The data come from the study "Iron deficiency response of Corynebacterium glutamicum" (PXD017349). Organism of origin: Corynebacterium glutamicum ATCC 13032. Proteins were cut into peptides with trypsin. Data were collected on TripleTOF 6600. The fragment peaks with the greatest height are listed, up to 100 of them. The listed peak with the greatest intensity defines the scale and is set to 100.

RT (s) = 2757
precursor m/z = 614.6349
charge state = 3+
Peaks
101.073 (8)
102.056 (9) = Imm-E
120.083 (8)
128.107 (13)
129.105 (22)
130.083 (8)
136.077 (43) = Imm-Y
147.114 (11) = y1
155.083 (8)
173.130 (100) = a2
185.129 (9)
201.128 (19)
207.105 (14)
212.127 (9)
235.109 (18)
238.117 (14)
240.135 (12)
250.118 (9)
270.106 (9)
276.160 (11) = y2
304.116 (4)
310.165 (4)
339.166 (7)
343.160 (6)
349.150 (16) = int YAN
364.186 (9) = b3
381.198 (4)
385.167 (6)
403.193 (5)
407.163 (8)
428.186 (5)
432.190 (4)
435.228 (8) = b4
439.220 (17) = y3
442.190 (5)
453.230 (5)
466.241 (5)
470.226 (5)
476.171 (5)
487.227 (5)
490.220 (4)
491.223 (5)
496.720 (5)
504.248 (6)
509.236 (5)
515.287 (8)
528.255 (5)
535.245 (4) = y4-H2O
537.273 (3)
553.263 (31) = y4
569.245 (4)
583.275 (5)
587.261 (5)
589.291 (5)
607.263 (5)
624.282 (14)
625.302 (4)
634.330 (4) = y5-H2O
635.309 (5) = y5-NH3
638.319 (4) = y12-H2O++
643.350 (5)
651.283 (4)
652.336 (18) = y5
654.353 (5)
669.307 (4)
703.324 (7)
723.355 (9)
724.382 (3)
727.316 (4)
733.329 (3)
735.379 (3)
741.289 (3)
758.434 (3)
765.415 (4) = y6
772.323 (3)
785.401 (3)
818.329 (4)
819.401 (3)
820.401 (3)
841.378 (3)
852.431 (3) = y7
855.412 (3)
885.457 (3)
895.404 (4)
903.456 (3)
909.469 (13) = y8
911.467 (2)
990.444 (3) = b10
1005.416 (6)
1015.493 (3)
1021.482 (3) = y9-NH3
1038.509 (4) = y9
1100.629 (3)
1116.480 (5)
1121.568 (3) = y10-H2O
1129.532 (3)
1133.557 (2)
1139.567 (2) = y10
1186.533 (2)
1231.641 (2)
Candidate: TVYANPGTEGSIVNYEK
How sure: confident, 99%
Modified residues: none
Theoretical neutral mass: 1840.8843 Da
Mass error: -0.8 ppm
Cleavages seen: 12 of 16
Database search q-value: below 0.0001
From protein: NAD-dependent aldehyde dehydrogenases (Cgl2796, Q8NLZ0)
Protein positions: 2-18
Species: Corynebacterium glutamicum
Order not fixed by the main ion series: T1-Y3, N5-G7